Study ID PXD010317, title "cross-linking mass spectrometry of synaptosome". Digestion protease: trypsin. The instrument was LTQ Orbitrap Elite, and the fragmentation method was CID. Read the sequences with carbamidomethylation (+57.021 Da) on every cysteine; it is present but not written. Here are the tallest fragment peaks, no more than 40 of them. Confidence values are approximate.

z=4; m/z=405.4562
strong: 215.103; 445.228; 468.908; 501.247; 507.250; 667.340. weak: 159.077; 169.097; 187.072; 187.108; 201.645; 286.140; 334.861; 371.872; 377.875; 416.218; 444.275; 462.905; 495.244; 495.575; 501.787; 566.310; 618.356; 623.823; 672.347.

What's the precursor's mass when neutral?
Neutral mass = 4 × (m/z − 1.00728) = 1617.796 Da.

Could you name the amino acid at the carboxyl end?
Lysine (K).

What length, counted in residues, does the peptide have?
Number of residues: 14.

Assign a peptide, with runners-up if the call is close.
VDASDEDRISEVRK
Estimated confidence: 0.99

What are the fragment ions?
{"159.077": "int(AS)", "187.072": "int(DA)", "187.108": "a2", "201.645": "y3 2+", "215.103": "b2", "286.140": "b3", "334.861": "y8 3+", "377.875": "y9 3+", "416.218": "y10 3+", "444.275": "y7 2+", "445.228": "y11 3+", "468.908": "y12 3+", "501.787": "y8 2+", "507.250": "y13 3+", "566.310": "y9 2+", "618.356": "y5", "623.823": "y10 2+", "667.340": "y11 2+"}

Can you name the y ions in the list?
y3, y5, y7, y8, y9, y10, y11, y12 and y13.

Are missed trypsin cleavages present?
Missed after R8 and R13; count 2.